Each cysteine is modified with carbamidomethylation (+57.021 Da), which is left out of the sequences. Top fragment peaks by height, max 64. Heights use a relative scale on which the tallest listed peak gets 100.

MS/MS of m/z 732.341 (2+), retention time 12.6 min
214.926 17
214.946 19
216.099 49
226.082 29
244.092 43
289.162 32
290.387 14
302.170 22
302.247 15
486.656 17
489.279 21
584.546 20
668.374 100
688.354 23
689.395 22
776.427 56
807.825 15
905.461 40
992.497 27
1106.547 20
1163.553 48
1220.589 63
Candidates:
1. NEGGNSESSLK[Lactyl]NR: fairly high, 90%
Elemental formula: C56H94N20O26
Theoretical neutral mass: 1462.6648 Da
Intensity explained: 56%
Bonds covered: 8 of 12
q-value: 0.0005
Precursor neutral mass: 1462.667 Da
Order taken from the database: N1-E2, S9-L10, N12-R13
Interpreted peaks:
1220.589,y11
776.427,y6
216.099,a2
244.092,b2
905.461,y7
289.162,y2
226.082,b2-H2O
992.497,y8
689.395,y5
489.279,y3
1106.547,y9

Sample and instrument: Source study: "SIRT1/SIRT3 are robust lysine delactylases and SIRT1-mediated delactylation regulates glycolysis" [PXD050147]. Species sampled: Homo sapiens. Conditions of this sample: strain: HepG2; material: cells; health: hepatoblastoma; genotype: wild type; extract: lysine lactylation peptide enrichment (pan anti-Kla). The protein sample was treated with trypsin for digestion. Recorded with HCD fragmentation (instrument: Q Exactive HF).